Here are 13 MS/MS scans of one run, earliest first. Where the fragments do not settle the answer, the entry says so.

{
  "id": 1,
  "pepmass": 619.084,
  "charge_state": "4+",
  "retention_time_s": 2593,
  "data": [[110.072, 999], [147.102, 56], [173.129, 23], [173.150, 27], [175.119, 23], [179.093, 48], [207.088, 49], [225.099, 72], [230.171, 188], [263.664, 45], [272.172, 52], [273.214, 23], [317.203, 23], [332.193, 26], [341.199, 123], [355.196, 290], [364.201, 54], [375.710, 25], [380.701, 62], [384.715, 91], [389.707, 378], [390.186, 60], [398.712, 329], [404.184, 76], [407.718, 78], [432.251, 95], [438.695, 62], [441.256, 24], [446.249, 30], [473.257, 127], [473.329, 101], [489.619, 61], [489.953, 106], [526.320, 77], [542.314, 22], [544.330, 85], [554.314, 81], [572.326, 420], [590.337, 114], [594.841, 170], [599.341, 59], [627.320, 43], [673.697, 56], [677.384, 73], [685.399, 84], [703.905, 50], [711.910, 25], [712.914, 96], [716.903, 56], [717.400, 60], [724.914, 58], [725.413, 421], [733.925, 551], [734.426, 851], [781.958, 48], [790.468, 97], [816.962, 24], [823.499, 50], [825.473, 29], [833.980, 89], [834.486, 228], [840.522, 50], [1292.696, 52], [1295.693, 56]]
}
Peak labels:
473.329,y2 +PK[+229.1629]
840.522,y5 +PNR
685.399,y10^2+
733.925,y11^2+ +P
489.619,y11^3+
790.468,y12^2+ +I
833.980,y13^2+ +S
317.203,b1 +[+229.1629]-S
404.184,b5^2+
823.499,y5-NH3
724.914,y11-H2O^2+
725.413,y11-NH3^2+
781.958,y12-NH3^2+
825.473,y13-NH3^2+
473.257,b3-H3PO4
572.326,b4-H3PO4
355.196,b5-H3PO4^2+
398.712,b6-H3PO4^2+
438.695,b6-H2O^2+
207.088,HS-H2O internal
225.099,HS internal
627.320,PSTANR internal
110.072,imm H
230.171,tag ion
489.953,y11^3+ 13C
734.426,y11^2+ 13C
Sequence: [+229.1629]-SSS[+79.9663]VHSIPSTANRPNRPK[+229.1629]
Match probability: 0.50
Other contenders: [+229.1629]-SS[+79.9663]SVHSIPSTANRPNRPK[+229.1629] (confidence 0.40)
The doubt is over which residue is modified.

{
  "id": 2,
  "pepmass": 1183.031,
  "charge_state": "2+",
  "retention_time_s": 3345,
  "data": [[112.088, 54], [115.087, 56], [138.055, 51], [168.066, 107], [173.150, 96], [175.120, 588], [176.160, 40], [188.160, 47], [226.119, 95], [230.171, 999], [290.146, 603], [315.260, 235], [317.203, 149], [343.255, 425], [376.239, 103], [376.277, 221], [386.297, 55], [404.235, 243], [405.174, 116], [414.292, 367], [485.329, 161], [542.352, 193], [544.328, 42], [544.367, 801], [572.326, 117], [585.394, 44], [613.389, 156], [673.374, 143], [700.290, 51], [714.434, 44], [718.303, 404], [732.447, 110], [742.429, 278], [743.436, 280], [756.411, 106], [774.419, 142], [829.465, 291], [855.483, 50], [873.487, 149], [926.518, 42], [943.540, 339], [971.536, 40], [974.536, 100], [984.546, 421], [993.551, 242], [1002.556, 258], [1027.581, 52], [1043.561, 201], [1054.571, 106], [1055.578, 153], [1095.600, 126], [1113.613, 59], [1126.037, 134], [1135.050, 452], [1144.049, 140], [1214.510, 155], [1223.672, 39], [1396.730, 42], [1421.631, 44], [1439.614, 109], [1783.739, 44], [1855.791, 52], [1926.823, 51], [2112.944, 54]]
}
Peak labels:
175.120,y1 +R
290.146,y2 +D
405.174,y3 +D
718.303,y6 +PSE
343.255,b1 +[+229.1629]-L
414.292,b2 +A
485.329,b3 +A
542.352,b4 +G
613.389,b5 +A
742.429,b6 +E
829.465,b7 +S
926.518,b8 +P
1054.571,b9 +Q
700.290,y6-H2O
315.260,a1
386.297,a2
585.394,a5
714.434,a6
112.088,imm R-NH3
230.171,tag ion
Sequence: [+229.1629]-LAAGAESPQPASGNS[+79.9663]PSEDDR
Match probability: 0.85
Other contenders: [+229.1629]-LAAGAESPQPAS[+79.9663]GNSPSEDDR (confidence 0.10)
The doubt is over which residue is modified.
Elemental formula: C90[13C]4H151N27[15N]O41P
Cleavages seen: 13 of 20

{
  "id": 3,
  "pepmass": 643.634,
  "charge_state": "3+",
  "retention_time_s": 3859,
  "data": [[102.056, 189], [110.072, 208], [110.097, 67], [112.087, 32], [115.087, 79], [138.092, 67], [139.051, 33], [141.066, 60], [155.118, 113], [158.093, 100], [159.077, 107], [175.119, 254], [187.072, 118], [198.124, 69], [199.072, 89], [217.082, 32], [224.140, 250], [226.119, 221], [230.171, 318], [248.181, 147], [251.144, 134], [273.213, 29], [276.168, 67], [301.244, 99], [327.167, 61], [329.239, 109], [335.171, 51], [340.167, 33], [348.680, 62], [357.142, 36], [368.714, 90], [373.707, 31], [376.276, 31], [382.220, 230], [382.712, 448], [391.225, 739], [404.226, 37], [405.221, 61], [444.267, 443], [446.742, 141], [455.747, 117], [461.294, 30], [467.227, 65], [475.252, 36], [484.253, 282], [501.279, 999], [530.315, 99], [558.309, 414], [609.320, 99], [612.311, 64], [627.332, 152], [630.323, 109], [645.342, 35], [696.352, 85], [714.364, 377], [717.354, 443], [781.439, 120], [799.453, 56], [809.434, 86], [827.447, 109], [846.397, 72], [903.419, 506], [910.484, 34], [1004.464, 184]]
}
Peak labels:
175.119,y1 +R
276.168,y2 +T
404.226,y3 +Q
501.279,y4 +P
251.144,y4^2+
630.323,y5 +E
717.354,y6 +S
846.397,y7 +E
903.419,y8 +G
1004.464,y9 +T
329.239,b1 +[+229.1629]-V
444.267,b2 +D
558.309,b3 +N
645.342,b4 +S
158.093,y1-NH3
484.253,y4-NH3
612.311,y5-H2O
627.332,b4-H2O
714.364,b5-H3PO4
827.447,b6-H3PO4
301.244,a1
530.315,a3
141.066,TG-H2O internal
159.077,TG internal
187.072,GE internal
198.124,PQ-CO internal
199.072,ES-H2O internal
217.082,ES internal
226.119,PQ internal
327.167,PQT internal
102.056,imm E
112.087,imm R-NH3
230.171,tag ion
Sequence: [+229.1629]-VDNSS[+79.9663]LTGESEPQTR
Match probability: 0.90
Other contenders: [+229.1629]-VDNS[+79.9663]SLTGESEPQTR (confidence 0.10)
The doubt is over which residue is modified.
Elemental formula: C72[13C]4H127N21[15N]O34P
Cleavages seen: 13 of 14
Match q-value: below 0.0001

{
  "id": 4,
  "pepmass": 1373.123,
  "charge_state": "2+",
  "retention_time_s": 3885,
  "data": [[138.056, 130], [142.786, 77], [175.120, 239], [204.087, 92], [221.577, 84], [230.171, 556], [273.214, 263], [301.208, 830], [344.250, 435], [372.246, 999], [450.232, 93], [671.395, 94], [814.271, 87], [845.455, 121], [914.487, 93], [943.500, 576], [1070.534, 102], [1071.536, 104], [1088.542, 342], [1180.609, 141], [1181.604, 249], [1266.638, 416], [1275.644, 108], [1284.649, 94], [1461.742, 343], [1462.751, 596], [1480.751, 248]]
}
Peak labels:
175.120,y1 +R
943.500,y9
301.208,b1 +[+229.1629]-A
372.246,b2 +A
671.395,b5 +PTT
845.455,b7 +SS
1180.609,y12-H3PO4
1461.742,y15-H3PO4
914.487,b8-H2O
1088.542,b10-H3PO4
273.214,a1
344.250,a2
230.171,tag ion
1462.751,y15-H3PO4 13C
Sequence: [+229.1629]-AAPTTSSSSS[+79.9663]PPSPAS[+79.9663]PTSLNQGAR
Match probability: 0.60
Other contenders: [+229.1629]-AAPTTSSSS[+79.9663]SPPSPAS[+79.9663]PTSLNQGAR (confidence 0.10); [+229.1629]-AAPTTSSS[+79.9663]SSPPSPAS[+79.9663]PTSLNQGAR (confidence 0.10)
The doubt is over which residue is modified.

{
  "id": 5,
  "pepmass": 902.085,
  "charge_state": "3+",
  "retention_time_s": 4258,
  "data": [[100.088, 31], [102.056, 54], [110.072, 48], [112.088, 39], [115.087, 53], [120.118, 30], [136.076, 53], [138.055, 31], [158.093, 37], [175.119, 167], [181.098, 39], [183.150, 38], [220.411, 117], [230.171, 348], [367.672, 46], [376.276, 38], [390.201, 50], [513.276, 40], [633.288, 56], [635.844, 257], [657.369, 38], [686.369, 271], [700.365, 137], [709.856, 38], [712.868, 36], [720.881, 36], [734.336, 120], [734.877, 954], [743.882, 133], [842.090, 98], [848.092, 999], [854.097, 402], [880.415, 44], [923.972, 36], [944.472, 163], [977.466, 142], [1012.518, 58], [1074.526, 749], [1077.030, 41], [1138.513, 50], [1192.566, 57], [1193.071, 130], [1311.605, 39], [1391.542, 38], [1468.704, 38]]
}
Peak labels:
175.119,y1 +R
1138.513,y10
390.201,b1 +[+229.1629]-C[+57.0215]
633.288,b3 +EN
734.336,b4 +T
944.472,b6 +PL
635.844,b9^2+ +IGR
700.365,b10^2+ +E
158.093,y1-NH3
880.415,y8-CH4SO
977.466,y9-CH4SO
1074.526,y10-CH4SO
734.877,b11-H3PO4^2+
923.972,b15-H3PO4^2+
102.056,imm E
112.088,imm R-NH3
136.076,imm Y
230.171,tag ion
Sequence: [+229.1629]-C[+57.0215]ENTPLIGRES[+79.9663]PPPSYTSSM[+15.9949]R
Match probability: 0.80
Other contenders: [+229.1629]-C[+57.0215]ENTPLIGRESPPPS[+79.9663]YTSSM[+15.9949]R (confidence 0.05)
The doubt is over which residue is modified.

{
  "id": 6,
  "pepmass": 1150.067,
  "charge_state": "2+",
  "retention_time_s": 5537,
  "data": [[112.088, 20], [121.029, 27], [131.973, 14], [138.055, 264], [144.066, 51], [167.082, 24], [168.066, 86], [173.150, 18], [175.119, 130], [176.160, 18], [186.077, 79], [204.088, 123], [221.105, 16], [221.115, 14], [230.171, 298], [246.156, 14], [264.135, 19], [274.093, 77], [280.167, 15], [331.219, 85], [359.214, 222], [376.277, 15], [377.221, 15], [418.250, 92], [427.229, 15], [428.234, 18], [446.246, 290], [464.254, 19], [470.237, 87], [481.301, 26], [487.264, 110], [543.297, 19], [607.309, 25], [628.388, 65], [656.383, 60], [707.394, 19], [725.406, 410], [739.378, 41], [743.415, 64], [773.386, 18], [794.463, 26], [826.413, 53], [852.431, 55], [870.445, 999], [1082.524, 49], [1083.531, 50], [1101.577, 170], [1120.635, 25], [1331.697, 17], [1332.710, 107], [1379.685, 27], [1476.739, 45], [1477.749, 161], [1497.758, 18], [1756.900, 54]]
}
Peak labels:
175.119,y1 +R
246.156,y2 +A
487.264,y5 +PGS
773.386,y9
870.445,y10 +P
1082.524,y12 +PD
1379.685,y15 +PTV
1476.739,y16 +P
359.214,b1 +[+229.1629]-E
446.246,b2 +S
543.297,b3 +P
656.383,b4 +L
470.237,y5-NH3
852.431,y10-H2O
428.234,b2-H2O
725.406,b5-H3PO4
1331.697,b11-H3PO4
331.219,a1
418.250,a2
628.388,a4
607.309,PPTVPD internal
112.088,imm R-NH3
230.171,tag ion
1083.531,y12 13C
Sequence: [+229.1629]-ESPLS[+79.9663]PPTVPDPGGATPGSAR
Match probability: 0.90
Other contenders: [+229.1629]-ESPLSPPT[+79.9663]VPDPGGATPGSAR (confidence 0.05)
The doubt is over which residue is modified.
Elemental formula: C93[13C]4H157N25[15N]O36P
Cleavages seen: 12 of 20
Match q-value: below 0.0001

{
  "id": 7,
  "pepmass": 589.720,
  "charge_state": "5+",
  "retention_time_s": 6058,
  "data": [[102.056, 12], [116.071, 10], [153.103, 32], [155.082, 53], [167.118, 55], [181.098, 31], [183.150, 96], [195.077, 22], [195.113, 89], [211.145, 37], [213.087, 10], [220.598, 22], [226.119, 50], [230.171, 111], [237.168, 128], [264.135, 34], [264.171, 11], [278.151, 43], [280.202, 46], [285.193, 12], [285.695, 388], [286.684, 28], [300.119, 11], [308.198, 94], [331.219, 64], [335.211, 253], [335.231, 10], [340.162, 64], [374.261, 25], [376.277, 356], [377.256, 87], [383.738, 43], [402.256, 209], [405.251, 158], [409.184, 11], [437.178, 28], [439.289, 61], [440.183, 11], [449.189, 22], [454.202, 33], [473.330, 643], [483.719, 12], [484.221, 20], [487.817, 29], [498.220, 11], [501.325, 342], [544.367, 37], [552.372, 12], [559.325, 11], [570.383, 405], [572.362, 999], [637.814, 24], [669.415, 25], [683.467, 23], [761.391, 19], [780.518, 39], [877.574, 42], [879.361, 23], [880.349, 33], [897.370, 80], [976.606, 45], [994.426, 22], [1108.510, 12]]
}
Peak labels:
376.277,y1 +K[+229.1629]
473.330,y2 +P
237.168,y2^2+
570.383,y3 +P
285.695,y3^2+
683.467,y4 +L
780.518,y5 +P
877.574,y6 +P
439.289,y6^2+
487.817,y7^2+ +P
331.219,b1 +[+229.1629]-T
402.256,b2 +A
501.325,b3 +V
572.362,b4 +A
669.415,b5 +P
976.606,b8 +PPL
552.372,y3-H2O
374.261,a2
544.367,a4
155.082,PG internal
167.118,PP-CO internal
183.150,PL-CO internal
195.113,PP internal
211.145,PL internal
226.119,PGA internal
308.198,PPL internal
340.162,PGAN internal
405.251,PPPL internal
454.202,PGANN internal
559.325,PPPLPG internal
102.056,imm E
230.171,tag ion
Sequence: [+229.1629]-TAVAPPPLPGANNSGSET[+79.9663]PPPLPPK[+229.1629]
Match probability: 0.65
Other contenders: [+229.1629]-TAVAPPPLPGANNSGS[+79.9663]ETPPPLPPK[+229.1629] (confidence 0.20); [+229.1629]-TAVAPPPLPGANNS[+79.9663]GSETPPPLPPK[+229.1629] (confidence 0.15)
The doubt is over which residue is modified.

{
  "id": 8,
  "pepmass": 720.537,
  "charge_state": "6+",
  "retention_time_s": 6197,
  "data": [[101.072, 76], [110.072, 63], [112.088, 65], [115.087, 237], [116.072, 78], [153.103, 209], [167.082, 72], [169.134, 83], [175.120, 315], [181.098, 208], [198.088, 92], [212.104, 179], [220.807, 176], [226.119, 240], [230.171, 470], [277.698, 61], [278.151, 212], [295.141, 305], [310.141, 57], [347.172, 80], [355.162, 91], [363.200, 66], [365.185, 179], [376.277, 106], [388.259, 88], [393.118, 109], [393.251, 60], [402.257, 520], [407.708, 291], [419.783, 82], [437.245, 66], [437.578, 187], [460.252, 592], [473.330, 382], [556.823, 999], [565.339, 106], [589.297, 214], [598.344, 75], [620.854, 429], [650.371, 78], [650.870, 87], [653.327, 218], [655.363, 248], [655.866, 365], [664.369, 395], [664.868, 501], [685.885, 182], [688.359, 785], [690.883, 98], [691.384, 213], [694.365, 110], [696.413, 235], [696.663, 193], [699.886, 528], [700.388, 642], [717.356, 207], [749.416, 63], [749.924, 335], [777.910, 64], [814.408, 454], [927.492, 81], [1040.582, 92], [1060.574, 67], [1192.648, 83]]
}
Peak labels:
175.120,y1 +R
363.200,y3 +TS
460.252,y4 +P
589.297,y5 +E
717.356,y6 +Q
814.408,y7 +P
407.708,y7^2+
927.492,y8 +L
402.257,b3^2+ +[+229.1629]-EK[+229.1629]S
556.823,b6^2+ +PPD
620.854,b7^2+ +Q
664.369,b8^2+ +S
699.886,b9^2+ +A
749.416,b10^2+ +V
393.251,b3-H2O^2+
655.363,b8-H2O^2+
690.883,b9-H2O^2+
212.104,PN internal
226.119,PQ internal
310.141,PPD internal
355.162,PQE internal
393.118,PNT[+79.9663] internal
101.072,imm Q
112.088,imm R-NH3
230.171,tag ion
655.866,b8-H2O^2+ 13C
664.868,b8^2+ 13C
700.388,b9^2+ 13C
Sequence: [+229.1629]-EK[+229.1629]SPPDQSAVPNT[+79.9663]PPST[+79.9663]PVK[+229.1629]LEEDLPQEPTSR
Match probability: 0.40
Other contenders: [+229.1629]-EK[+229.1629]SPPDQSAVPNT[+79.9663]PPS[+79.9663]TPVK[+229.1629]LEEDLPQEPTSR (confidence 0.20); [+229.1629]-EK[+229.1629]SPPDQSAVPNTPPS[+79.9663]T[+79.9663]PVK[+229.1629]LEEDLPQEPTSR (confidence 0.15); [+229.1629]-EK[+229.1629]SPPDQS[+79.9663]AVPNT[+79.9663]PPSTPVK[+229.1629]LEEDLPQEPTSR (confidence 0.05)
The doubt is over which residue is modified.

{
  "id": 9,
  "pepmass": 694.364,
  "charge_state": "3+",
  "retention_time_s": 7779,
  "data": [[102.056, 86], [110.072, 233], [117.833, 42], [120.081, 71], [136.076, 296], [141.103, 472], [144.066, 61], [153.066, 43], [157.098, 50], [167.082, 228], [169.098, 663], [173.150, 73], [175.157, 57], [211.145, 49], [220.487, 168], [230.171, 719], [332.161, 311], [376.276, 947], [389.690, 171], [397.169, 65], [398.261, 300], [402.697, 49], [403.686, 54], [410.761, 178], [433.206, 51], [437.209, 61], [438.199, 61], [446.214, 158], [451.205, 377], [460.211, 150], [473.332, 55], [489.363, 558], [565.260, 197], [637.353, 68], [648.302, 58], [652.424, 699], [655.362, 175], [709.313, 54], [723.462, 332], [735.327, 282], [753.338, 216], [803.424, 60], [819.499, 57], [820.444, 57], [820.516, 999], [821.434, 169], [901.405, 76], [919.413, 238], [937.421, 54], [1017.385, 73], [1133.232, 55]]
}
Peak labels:
376.276,y1 +K[+229.1629]
489.363,y2 +L
652.424,y3 +Y
723.462,y4 +A
820.516,y5 +P
410.761,y5^2+
397.169,b1 +[+229.1629]-S[+79.9663]
398.261,b2-H3PO4
565.260,b3-H3PO4
753.338,b5-H3PO4
937.421,b7-H3PO4
1017.385,b7-H2O
141.103,PA-CO internal
169.098,PA internal
211.145,LP internal
332.161,PAY internal
136.076,imm Y
230.171,tag ion
Sequence: [+229.1629]-S[+79.9663]VS[+79.9663]TSPSILPAYLK[+229.1629]
Match probability: 0.55
Other contenders: [+229.1629]-S[+79.9663]VSTS[+79.9663]PSILPAYLK[+229.1629] (confidence 0.30); [+229.1629]-S[+79.9663]VST[+79.9663]SPSILPAYLK[+229.1629] (confidence 0.10)
The doubt is over which residue is modified.

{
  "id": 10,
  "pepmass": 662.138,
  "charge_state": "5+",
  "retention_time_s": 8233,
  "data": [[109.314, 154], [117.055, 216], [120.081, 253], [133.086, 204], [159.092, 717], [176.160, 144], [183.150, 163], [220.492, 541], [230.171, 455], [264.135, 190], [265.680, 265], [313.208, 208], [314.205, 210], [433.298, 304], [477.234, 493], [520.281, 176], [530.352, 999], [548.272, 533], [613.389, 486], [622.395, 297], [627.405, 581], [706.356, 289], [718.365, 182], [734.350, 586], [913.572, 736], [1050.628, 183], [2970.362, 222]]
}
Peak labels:
433.298,y2 +GK[+229.1629]
530.352,y3 +P
265.680,y3^2+
627.405,y4 +P
314.205,y4^2+
477.234,b2 +[+229.1629]-SC[+57.0215]
548.272,b3 +A
734.350,b4 +W
520.281,a3
706.356,a4
120.081,imm F
159.092,imm W
230.171,tag ion
Sequence: [+229.1629]-SC[+57.0215]AWPTSNFSPLPPSPPIM[+15.9949]ISS[+79.9663]PPGK[+229.1629]
Match probability: 0.15
Other contenders: [+229.1629]-SC[+57.0215]AWPTSNFS[+79.9663]PLPPSPPIM[+15.9949]ISSPPGK[+229.1629] (confidence 0.15); [+229.1629]-SC[+57.0215]AWPTSNFSPLPPS[+79.9663]PPIM[+15.9949]ISSPPGK[+229.1629] (confidence 0.10); [+229.1629]-SC[+57.0215]AWPTS[+79.9663]NFSPLPPSPPIM[+15.9949]ISSPPGK[+229.1629] (confidence 0.10)
The doubt is over which residue is modified.

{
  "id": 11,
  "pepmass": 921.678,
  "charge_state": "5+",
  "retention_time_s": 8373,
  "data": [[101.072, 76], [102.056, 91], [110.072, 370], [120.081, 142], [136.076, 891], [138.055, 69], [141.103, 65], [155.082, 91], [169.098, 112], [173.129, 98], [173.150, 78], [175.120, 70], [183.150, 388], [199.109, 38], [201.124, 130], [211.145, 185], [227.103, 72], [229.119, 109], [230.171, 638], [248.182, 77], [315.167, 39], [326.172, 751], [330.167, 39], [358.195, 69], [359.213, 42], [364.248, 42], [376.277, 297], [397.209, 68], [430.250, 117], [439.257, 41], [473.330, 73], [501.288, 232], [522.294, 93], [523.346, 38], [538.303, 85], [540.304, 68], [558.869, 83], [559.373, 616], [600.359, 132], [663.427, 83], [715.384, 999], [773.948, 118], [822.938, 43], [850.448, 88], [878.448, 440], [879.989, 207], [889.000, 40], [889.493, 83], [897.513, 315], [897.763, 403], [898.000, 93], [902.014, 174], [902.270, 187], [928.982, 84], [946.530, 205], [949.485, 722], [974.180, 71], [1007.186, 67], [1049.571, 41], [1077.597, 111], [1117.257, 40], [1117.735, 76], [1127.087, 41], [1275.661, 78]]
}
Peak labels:
376.277,y1 +K[+229.1629]
663.427,y4 +SSL
1117.735,y6 +PK[+229.1629]
559.373,y6^2+
822.938,y11^2+
928.982,y13^2+ +PD
359.213,b1 +[+229.1629]-E
430.250,b2 +A
501.288,b3 +A
600.359,b4 +V
715.384,b5 +D
878.448,b6 +Y
949.485,b7 +A
773.948,y11-H3PO4^2+
879.989,y13-H3PO4^2+
1077.597,y17-H3PO4^2+
850.448,a6
141.103,AP-CO internal
155.082,GP internal
169.098,AP internal
173.129,TV-CO internal
183.150,PI-CO internal
201.124,TV internal
211.145,PI internal
229.119,ID internal
315.167,TVN internal
326.172,PID internal
330.167,DIT internal
397.209,APID internal
439.257,PIDI internal
540.304,PIDIT internal
101.072,imm Q
102.056,imm E
110.072,imm H
136.076,imm Y
230.171,tag ion
Sequence: [+229.1629]-EAAVDYAPIDITVNLDAGASHGPLQPDSASDS[+79.9663]PK[+229.1629]SSLK[+229.1629]
Match probability: 0.55
Other contenders: [+229.1629]-EAAVDYAPIDITVNLDAGASHGPLQPDSAS[+79.9663]DSPK[+229.1629]SSLK[+229.1629] (confidence 0.20); [+229.1629]-EAAVDYAPIDITVNLDAGASHGPLQPDS[+79.9663]ASDSPK[+229.1629]SSLK[+229.1629] (confidence 0.10)
The doubt is over which residue is modified.

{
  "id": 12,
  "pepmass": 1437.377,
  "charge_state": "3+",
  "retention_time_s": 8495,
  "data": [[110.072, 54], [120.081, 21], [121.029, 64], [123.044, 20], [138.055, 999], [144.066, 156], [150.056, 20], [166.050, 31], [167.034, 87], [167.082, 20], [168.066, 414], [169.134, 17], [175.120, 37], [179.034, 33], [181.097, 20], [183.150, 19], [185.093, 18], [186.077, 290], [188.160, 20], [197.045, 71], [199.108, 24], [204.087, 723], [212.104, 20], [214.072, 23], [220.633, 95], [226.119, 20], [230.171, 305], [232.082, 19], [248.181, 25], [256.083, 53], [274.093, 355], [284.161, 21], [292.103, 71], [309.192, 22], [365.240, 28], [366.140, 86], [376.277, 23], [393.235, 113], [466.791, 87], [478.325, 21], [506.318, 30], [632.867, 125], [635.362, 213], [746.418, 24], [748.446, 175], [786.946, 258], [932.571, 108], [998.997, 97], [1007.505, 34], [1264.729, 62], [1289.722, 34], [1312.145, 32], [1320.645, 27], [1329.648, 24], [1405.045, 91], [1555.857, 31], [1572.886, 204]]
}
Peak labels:
175.120,y1 +R
932.571,y6
466.791,y6^2+
1289.722,y9 +LED
1572.886,y12 +PSV
786.946,y12^2+
393.235,b1 +[+229.1629]-Y
506.318,b2 +L
635.362,b3 +E
748.446,b4 +L
1555.857,y12-NH3
1264.729,b9-H3PO4
632.867,b9-H3PO4^2+
1320.645,b21-H3PO4^2+
365.240,a1
478.325,a2
284.161,PSV internal
230.171,tag ion
Sequence: [+229.1629]-YLELPPRPS[+79.9663]PESSESDWETLDPSVLEDASLK[+229.1629]ER
Match probability: 0.80
Other contenders: [+229.1629]-YLELPPRPSPESSESDWET[+79.9663]LDPSVLEDASLK[+229.1629]ER (confidence 0.05)
The doubt is over which residue is modified.

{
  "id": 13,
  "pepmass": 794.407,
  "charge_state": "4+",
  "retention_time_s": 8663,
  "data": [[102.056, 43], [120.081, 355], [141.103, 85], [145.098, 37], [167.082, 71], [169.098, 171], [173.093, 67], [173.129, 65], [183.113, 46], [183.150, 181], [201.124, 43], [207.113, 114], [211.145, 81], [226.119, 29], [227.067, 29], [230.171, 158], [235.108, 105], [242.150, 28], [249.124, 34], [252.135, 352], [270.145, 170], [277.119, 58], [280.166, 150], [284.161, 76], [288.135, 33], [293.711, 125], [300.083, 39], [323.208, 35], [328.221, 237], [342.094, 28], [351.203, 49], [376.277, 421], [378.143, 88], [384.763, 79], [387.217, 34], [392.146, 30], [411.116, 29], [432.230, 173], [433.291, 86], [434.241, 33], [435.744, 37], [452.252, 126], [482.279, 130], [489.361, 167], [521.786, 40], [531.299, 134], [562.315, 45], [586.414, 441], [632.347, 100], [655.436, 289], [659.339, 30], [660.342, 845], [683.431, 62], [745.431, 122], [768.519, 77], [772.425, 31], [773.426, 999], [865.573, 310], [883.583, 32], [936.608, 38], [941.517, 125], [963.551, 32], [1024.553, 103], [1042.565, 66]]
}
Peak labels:
376.277,y1 +K[+229.1629]
489.361,y2 +L
586.414,y3 +P
293.711,y3^2+
963.551,y6 +PLS[+79.9663]
482.279,y6^2+
432.230,b2 +[+229.1629]-SD
531.299,b3 +V
660.342,b4 +E
773.426,b5 +I
941.517,b7 +PA
1042.565,b8 +T
655.436,y4-H3PO4
328.221,y4-H3PO4^2+
768.519,y5-H3PO4
384.763,y5-H3PO4^2+
865.573,y6-H3PO4
433.291,y6-H3PO4^2+
936.608,y7-H3PO4
1024.553,b8-H2O
632.347,a4
745.431,a5
141.103,PA-CO internal
145.098,AT-CO internal
169.098,PA internal
173.093,AT internal
173.129,TV-CO internal
183.113,TV-H2O internal
183.150,IP-CO internal
201.124,TV internal
207.113,FS-CO internal
211.145,IP internal
235.108,FS internal
249.124,FE-CO internal
252.135,PAT-H2O internal
270.145,PAT internal
277.119,FE internal
378.143,PLS[+79.9663] internal
392.146,FED internal
102.056,imm E
120.081,imm F
230.171,tag ion
Sequence: [+229.1629]-SDVEIPATVTAFSFEDDSAPLS[+79.9663]PLK[+229.1629]
Match probability: 0.99
Elemental formula: C134[13C]8H223N28[15N]2O49P
Cleavages seen: 10 of 24
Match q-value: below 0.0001

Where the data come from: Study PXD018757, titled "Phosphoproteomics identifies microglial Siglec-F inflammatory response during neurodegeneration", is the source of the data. The analysed material came from Mus musculus. Sample conditions: method: TMT labelled, phosphopeptide enrichment, LC-MS/MS. The protease used was trypsin. Frag. method: HCD.